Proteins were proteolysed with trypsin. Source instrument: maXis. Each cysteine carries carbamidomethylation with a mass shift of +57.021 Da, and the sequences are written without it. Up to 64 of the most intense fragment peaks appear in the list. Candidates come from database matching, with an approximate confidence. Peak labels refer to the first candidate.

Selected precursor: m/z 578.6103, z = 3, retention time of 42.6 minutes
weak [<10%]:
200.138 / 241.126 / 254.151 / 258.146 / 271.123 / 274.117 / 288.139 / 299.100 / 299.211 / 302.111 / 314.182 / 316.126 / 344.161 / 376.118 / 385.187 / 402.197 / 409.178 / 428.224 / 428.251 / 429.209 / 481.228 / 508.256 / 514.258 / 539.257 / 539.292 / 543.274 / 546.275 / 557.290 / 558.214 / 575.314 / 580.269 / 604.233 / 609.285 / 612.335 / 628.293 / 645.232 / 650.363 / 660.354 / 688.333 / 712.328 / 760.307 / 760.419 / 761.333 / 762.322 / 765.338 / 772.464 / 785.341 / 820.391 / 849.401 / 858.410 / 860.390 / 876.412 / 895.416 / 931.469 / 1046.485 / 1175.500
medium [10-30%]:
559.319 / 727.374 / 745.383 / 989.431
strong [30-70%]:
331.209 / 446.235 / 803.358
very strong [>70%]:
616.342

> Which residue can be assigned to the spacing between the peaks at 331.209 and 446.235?
With a residue mass of 115.027, aspartate (D) matches the gap of 115.026.

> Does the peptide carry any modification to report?
No, none to report.

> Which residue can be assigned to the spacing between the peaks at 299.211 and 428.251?
Subtraction gives 129.040, which matches the residue mass of glutamate (E) (129.043).

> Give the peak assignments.
331.21 -> y3, 446.24 -> y4, 559.32 -> y5, 616.34 -> y6, 745.38 -> y7, 931.47 -> y8, 1046.49 -> y9, 200.14 -> b2, 299.21 -> b3, 428.25 -> b4, 557.29 -> b5, 688.33 -> b6, 803.36 -> b7, 989.43 -> b8, 1175.50 -> b10, 314.18 -> y3-NH3, 428.22 -> y4-H2O, 429.21 -> y4-NH3, 727.37 -> y7-H2O, 580.27 -> y10-H2O²⁺, 785.34 -> b7-H2O, 274.12 -> int(DW-CO), 302.11 -> int(DW), 316.13 -> int(WE), 376.12 -> int(EMD)

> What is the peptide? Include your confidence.
1. AKVEEMDWEGIDGVR (near certain)

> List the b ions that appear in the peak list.
b2, b3, b4, b5, b6, b7, b8 and b10.

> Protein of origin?
Protein transport protein SEC23 F (SEC23F, Q8VXX0), residues 8 to 22 (shared; other genes: 2).